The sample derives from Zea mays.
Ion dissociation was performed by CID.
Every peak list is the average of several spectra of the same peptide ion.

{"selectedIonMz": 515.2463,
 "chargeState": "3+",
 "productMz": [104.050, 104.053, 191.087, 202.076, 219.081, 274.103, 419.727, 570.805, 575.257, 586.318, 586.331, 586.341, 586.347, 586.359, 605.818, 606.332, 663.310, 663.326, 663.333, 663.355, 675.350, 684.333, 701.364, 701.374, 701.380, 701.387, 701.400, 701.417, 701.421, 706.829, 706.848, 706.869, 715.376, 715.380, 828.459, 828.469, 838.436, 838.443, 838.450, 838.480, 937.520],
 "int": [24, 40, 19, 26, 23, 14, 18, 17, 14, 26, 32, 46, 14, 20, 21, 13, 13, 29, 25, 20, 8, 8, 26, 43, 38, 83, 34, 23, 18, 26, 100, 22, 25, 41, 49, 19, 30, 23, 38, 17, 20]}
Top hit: MSDAAMVHPSEVAAK (fairly confident)
Share of listed intensity explained: 32% | Backbone bonds with an ion: 6 of 14
Peak labels: imm. M 104.053, a2 191.087, b2 219.081, int. SDA 274.103, y8²⁺ 419.727, y6-H2O 586.318, y12²⁺ 605.818, y13²⁺ 663.333, y7 701.380, y14²⁺ 706.848, y8 838.443, y9 937.520